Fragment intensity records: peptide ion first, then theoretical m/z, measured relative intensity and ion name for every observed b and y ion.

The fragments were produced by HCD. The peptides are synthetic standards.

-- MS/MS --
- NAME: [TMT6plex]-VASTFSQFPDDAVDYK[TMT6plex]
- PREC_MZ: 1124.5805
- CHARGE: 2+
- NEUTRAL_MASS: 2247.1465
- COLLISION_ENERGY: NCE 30
#Product m/z	Rel. Int.	Annotation
539.3391	1.00	y2
1151.5781	0.77	y8
1097.5829	0.61	b8
824.4716	0.44	y5
950.5145	0.44	b7
329.2386	0.32	b1
654.3660	0.28	y3
400.2757	0.26	b2
939.4985	0.26	y6
735.4238	0.25	b5
1298.6466	0.25	y9
376.2757	0.24	y1
588.3555	0.23	b4
822.4559	0.20	b6
487.3078	0.18	b3
1424.6896	0.18	b11
1709.8220	0.17	b14
1309.6626	0.15	b10
1513.7372	0.13	y11
753.4344	0.09	y4
1426.7052	0.08	y10
1660.8057	0.06	y12
1054.5254	0.05	y7
1495.7267	0.05	b12
1594.7950	0.05	b13
1761.8533	0.03	y13
1919.9225	0.03	y15
1848.8854	0.02	y14
1872.8854	0.02	b15
649.8270	0.01	y9^2
1194.6356	0.01	b9

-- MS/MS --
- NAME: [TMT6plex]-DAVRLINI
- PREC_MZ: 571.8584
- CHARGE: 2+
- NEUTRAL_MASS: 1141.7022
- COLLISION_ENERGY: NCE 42
#Product m/z	Rel. Int.	Annotation
336.2055	1.00	b4^2
416.2343	0.70	b2
798.5196	0.53	y7
345.1971	0.51	b1
449.2896	0.29	b6^2
246.1448	0.26	y2
392.7476	0.25	b5^2
506.3111	0.25	b7^2
132.1019	0.08	y1
628.4141	0.05	y5
727.4825	0.04	y6
671.4038	0.03	b4
359.2289	0.01	y3

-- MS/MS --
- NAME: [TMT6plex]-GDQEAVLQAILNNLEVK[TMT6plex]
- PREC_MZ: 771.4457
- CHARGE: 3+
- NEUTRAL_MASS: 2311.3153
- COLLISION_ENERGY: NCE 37
#Product m/z	Rel. Int.	Annotation
829.4253	1.00	b6
730.3569	0.64	b5
376.2757	0.47	y1
604.3867	0.47	y3
475.3441	0.41	y2
942.5094	0.33	b7
945.5566	0.26	y6
1141.6051	0.22	b9
659.3198	0.21	b4
717.4708	0.21	y4
1070.5680	0.19	b8
1058.6407	0.18	y7
831.5137	0.14	y5
402.2186	0.07	b2
586.3660	0.07	y8^2
1254.6891	0.07	b10
530.2772	0.04	b3
1171.7247	0.04	y8
1242.7620	0.03	y9
1367.7732	0.02	b11

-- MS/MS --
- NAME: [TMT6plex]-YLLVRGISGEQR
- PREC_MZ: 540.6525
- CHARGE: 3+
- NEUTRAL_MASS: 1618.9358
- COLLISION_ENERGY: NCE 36
#Product m/z	Rel. Int.	Annotation
303.1775	1.00	y2
659.3900	0.92	b10^2
175.1190	0.42	y1
619.4017	0.41	b3
746.3792	0.37	y7
576.2736	0.34	y5
506.3176	0.31	b2
594.8687	0.21	b9^2
437.7892	0.20	b5^2
723.4193	0.19	b11^2
393.2336	0.16	b1
718.4701	0.13	b4
614.3621	0.12	y11^2
489.2416	0.11	y4
566.3580	0.10	b8^2
522.8420	0.07	b7^2
466.3000	0.06	b6^2
689.3577	0.06	y6
557.8200	0.04	y10^2
288.6404	0.02	y5^2
432.2201	0.02	y3
451.7438	0.02	y8^2
501.2780	0.02	y9^2
1317.7728	0.01	b10

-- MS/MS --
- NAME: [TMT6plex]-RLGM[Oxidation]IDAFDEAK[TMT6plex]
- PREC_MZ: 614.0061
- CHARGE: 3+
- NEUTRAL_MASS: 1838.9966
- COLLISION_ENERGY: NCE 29
#Product m/z	Rel. Int.	Annotation
466.2653	1.00	b6^2
632.8315	0.63	b9^2
576.3555	0.48	y3
909.4879	0.47	y6
691.3824	0.39	y4
447.3128	0.34	y2
575.3181	0.29	b8^2
697.3528	0.25	b10^2
501.7838	0.20	b7^2
376.2757	0.18	y1
838.4508	0.16	y5
732.8713	0.09	b11^2
1002.5604	0.05	b7
1024.5149	0.05	y7
419.7290	0.04	y5^2
931.5233	0.04	b6
386.2713	0.01	b1
569.3031	0.01	y8^2